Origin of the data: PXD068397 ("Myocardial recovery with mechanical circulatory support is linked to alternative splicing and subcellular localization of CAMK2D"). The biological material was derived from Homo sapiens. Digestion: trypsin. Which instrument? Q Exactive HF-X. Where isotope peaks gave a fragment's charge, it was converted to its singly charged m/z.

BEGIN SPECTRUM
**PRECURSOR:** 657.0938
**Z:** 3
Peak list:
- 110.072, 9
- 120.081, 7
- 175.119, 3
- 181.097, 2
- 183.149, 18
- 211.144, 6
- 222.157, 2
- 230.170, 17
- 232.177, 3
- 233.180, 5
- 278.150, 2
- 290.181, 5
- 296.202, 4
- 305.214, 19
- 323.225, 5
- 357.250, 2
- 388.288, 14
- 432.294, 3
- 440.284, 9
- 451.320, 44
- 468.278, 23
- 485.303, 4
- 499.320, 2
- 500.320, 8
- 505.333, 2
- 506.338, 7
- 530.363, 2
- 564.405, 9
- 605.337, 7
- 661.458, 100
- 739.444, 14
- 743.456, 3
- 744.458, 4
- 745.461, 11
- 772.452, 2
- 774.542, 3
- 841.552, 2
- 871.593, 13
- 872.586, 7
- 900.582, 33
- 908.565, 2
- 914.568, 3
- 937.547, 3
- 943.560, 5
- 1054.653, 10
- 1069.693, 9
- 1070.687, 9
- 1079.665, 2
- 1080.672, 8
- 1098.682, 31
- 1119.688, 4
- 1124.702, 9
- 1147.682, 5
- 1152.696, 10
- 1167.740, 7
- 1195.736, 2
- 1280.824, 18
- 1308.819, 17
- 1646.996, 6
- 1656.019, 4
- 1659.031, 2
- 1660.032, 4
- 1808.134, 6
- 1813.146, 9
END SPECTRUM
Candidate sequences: {"[+304.2071]-YK[+304.2071]PTPIPIK[+304.2071]": "99%"}
Monoisotopic mass: 1968.2594 Da
Matched intensity: 62%
Bonds covered: 8 of 8
Protein: Desmoglein-2 (DSG2, Q14126)
Position in protein: 368-376
Taxon: Homo sapiens
Observed mass: 1968.260 Da
Peak identities:
- 451.320: y1
- 564.405: y2
- 661.458: y3
- 774.542: y4
- 871.593: y5
- 1069.693: y7
- 468.278: b1
- 900.582: b2
- 499.320: b3++
- 1098.682: b4
- 1195.736: b5
- 1308.819: b6
- 1080.672: b4-H2O
- 440.284: a1
- 872.586: a2
- 1070.687: a4
- 1167.740: a5
- 1280.824: a6
- 183.149: PI-CO internal
- 211.144: PI internal
- 530.363: K[+304.2071]P internal
- 305.214: cleaved tag